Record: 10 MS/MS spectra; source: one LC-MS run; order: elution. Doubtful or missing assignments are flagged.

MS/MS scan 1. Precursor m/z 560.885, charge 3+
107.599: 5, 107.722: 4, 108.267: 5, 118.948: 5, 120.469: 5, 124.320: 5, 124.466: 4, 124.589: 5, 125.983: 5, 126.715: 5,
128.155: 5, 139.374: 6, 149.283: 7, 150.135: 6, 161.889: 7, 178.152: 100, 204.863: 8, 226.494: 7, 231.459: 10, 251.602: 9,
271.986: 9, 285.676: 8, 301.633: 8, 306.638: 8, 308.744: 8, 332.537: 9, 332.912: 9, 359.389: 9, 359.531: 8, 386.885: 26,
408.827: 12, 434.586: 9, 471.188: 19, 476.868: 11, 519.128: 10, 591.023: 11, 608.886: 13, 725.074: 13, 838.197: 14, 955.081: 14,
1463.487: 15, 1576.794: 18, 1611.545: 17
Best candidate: no reliable match

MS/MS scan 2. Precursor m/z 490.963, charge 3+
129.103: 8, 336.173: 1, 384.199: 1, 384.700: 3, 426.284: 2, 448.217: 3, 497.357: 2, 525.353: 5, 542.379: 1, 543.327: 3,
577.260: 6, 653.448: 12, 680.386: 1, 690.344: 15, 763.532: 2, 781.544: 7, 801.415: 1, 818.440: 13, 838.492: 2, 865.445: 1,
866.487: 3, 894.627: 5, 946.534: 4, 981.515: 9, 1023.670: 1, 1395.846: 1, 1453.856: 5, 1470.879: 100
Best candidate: RAVVVKKIETRDG
Probability correct: 99%
Peaks accounted for:
| m/z | ion |
|---|---|
| 448.217 | y4+ |
| 577.260 | y5+ |
| 690.344 | y6+ |
| 818.440 | y7+ |
| 946.534 | y8+ |
| 426.284 | b4+ |
| 525.353 | b5+ |
| 653.448 | b6+ |
| 781.544 | b7+ |
| 894.627 | b8+ |
| 1023.670 | b9+ |
| 1395.846 | b12+ |
| 801.415 | y7-NH3+ |
| 763.532 | b7-H2O+ |
| 497.357 | a5+ |
| 1470.879 | precursor+ |

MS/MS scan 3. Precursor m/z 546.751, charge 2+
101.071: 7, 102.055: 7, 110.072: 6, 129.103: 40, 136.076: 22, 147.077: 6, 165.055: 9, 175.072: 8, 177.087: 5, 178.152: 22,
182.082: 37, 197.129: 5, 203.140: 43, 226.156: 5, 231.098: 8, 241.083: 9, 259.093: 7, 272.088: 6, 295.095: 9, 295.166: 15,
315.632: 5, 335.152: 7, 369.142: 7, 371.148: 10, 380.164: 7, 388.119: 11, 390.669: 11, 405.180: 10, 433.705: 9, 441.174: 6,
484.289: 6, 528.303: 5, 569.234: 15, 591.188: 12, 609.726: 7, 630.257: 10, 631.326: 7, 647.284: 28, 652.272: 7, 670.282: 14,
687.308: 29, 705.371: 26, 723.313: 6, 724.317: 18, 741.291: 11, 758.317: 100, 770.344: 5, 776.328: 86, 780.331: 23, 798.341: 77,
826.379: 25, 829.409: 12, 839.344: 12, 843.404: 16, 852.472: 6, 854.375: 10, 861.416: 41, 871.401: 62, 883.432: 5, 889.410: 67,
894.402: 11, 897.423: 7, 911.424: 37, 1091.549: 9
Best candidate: SSEHQTQLY
Probability correct: 98%
Peaks accounted for:
| m/z | ion |
|---|---|
| 182.082 | y1+ |
| 295.166 | y2+ |
| 175.072 | b2+ |
| 441.174 | b4+ |
| 569.234 | b5+ |
| 670.282 | b6+ |
| 798.341 | b7+ |
| 911.424 | b8+ |
| 652.272 | b6-H2O+ |
| 780.331 | b7-H2O+ |
| 390.669 | b7-H2O++ |
| 894.402 | b8-NH3+ |
| 147.077 | a2+ |
| 770.344 | a7+ |
| 883.432 | a8+ |
| 101.071 | Imm-Q |
| 102.055 | Imm-E |
| 110.072 | Imm-H |
| 136.076 | Imm-Y |

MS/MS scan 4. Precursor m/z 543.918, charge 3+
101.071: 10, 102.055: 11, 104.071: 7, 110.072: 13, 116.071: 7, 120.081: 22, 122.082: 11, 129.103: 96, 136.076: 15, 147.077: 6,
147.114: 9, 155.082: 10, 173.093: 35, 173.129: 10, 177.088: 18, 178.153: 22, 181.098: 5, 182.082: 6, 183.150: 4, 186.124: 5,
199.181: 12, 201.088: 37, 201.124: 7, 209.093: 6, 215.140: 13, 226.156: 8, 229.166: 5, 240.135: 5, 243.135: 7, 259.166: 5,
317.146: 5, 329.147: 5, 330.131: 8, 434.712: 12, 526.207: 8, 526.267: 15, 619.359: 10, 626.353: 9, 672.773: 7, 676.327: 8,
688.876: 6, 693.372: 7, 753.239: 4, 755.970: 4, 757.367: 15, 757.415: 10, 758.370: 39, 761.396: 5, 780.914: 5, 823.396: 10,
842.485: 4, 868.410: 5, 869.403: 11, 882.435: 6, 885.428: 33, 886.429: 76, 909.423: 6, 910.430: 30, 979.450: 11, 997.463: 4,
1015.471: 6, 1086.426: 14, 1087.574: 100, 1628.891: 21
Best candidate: no confident match

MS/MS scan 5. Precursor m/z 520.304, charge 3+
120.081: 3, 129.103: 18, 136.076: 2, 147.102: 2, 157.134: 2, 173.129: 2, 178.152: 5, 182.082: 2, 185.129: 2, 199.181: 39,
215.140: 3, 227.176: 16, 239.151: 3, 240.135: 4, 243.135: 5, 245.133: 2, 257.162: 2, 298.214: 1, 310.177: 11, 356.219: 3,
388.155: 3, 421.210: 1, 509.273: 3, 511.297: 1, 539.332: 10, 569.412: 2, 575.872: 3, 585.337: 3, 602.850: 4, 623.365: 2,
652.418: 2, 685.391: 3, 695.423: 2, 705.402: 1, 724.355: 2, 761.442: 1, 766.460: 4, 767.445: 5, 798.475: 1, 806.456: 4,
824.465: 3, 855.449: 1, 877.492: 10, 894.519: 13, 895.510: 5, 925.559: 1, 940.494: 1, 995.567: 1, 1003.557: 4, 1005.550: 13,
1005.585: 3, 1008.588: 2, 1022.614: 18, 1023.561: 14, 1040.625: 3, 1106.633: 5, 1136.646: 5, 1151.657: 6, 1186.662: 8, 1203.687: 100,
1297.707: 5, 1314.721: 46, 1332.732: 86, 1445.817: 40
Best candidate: IIEPSLRQLAQKY
Probability correct: 95%
Peaks accounted for:
| m/z | ion |
|---|---|
| 182.082 | y1+ |
| 310.177 | y2+ |
| 509.273 | y4+ |
| 1106.633 | y9+ |
| 1203.687 | y10+ |
| 1332.732 | y11+ |
| 1445.817 | y12+ |
| 227.176 | b2+ |
| 356.219 | b3+ |
| 421.210 | y3-NH3+ |
| 1186.662 | y10-NH3+ |
| 1314.721 | y11-H2O+ |
| 199.181 | a2+ |
| 157.134 | int. LA-CO |
| 185.129 | int. LA |
| 215.140 | int. IE-CO |
| 243.135 | int. IE |
| 257.162 | int. QK |
| 695.423 | int. PSLRQL |
| 136.076 | Imm-Y |

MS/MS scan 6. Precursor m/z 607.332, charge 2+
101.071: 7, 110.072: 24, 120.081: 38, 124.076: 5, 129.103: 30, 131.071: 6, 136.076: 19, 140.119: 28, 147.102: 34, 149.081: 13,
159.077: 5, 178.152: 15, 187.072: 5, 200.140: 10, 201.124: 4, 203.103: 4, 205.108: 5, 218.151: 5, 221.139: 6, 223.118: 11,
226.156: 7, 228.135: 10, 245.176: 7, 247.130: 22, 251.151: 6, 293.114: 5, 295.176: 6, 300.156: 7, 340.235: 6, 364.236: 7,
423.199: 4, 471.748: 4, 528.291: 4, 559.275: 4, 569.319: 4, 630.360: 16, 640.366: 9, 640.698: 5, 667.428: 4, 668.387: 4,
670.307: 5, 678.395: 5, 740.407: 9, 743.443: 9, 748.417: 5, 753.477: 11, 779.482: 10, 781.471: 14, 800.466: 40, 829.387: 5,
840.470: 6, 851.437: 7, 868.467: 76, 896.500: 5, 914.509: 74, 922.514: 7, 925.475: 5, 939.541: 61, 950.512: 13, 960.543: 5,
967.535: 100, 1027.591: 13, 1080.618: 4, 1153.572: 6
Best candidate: ADINGLRQVLD
Probability correct: 99%
Peaks accounted for:
| m/z | ion |
|---|---|
| 247.130 | y2+ |
| 630.360 | y5+ |
| 743.443 | y6+ |
| 800.466 | y7+ |
| 914.509 | y8+ |
| 1027.591 | y9+ |
| 187.072 | b2+ |
| 300.156 | b3+ |
| 740.407 | b7+ |
| 868.467 | b8+ |
| 967.535 | b9+ |
| 1080.618 | b10+ |
| 896.500 | y8-H2O+ |
| 851.437 | b8-NH3+ |
| 950.512 | b9-NH3+ |
| 159.077 | a2+ |
| 840.470 | a8+ |
| 939.541 | a9+ |
| 200.140 | int. IN-CO |
| 228.135 | int. IN |
| 101.071 | Imm-Q |

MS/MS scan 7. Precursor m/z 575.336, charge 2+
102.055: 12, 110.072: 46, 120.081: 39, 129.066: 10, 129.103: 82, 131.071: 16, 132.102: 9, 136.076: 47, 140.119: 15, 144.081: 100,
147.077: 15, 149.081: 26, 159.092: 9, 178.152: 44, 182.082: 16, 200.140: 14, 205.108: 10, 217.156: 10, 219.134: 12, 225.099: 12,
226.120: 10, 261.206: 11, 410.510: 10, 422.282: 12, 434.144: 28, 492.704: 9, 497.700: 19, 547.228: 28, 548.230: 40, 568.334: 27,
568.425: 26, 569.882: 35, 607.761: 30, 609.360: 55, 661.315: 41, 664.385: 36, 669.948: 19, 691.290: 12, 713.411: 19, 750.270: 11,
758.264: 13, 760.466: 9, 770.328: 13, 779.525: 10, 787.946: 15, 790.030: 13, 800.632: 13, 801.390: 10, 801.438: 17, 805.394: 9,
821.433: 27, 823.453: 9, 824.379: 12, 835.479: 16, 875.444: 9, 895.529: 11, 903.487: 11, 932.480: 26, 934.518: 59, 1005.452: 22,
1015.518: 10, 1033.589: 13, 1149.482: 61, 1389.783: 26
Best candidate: unassigned

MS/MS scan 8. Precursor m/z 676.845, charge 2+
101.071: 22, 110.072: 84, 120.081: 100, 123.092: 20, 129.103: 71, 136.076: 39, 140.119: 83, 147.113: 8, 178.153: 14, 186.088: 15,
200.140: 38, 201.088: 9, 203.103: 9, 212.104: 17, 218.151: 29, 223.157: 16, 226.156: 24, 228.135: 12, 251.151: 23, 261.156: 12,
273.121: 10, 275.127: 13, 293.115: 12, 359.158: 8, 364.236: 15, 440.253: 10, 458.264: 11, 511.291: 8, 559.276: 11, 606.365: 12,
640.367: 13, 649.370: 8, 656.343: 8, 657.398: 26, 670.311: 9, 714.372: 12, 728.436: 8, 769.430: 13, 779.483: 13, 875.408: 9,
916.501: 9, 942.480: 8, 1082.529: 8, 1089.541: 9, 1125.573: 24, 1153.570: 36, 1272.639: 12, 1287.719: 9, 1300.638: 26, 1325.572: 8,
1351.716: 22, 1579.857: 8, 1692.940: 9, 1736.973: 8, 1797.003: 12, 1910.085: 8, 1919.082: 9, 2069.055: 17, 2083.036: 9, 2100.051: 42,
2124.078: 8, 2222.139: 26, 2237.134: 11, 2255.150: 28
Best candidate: no reliable match

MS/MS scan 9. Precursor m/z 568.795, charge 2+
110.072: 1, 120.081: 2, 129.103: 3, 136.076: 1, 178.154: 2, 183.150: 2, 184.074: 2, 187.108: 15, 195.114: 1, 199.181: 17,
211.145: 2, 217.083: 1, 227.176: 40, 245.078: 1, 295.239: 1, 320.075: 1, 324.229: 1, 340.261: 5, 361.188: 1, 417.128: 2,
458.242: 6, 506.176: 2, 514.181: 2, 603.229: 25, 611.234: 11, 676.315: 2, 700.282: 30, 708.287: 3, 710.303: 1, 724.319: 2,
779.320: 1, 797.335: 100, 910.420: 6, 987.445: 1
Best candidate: no reliable match

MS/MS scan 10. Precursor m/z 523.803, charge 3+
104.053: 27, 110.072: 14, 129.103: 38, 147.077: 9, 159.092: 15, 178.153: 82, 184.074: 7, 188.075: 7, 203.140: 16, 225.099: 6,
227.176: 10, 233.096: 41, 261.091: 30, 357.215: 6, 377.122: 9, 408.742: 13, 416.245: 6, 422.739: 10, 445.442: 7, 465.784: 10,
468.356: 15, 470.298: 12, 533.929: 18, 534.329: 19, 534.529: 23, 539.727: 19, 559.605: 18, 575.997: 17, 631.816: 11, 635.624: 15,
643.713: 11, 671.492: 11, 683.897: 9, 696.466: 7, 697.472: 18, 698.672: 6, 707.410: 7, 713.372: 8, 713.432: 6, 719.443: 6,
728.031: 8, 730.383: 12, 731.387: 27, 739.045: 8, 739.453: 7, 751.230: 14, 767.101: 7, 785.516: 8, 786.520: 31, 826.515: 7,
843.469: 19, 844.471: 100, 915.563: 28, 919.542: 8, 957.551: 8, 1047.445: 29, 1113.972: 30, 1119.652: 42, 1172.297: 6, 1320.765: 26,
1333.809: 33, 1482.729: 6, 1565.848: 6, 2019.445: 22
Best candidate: unassigned

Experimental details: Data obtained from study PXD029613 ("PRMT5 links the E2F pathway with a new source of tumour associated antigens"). In terms of species, the sample is from Homo sapiens. Conditions of this sample: strain: HCT116; material: colon cancer cells. The workflow contained no protease digestion step. Spectrometer: Orbitrap Fusion Lumos.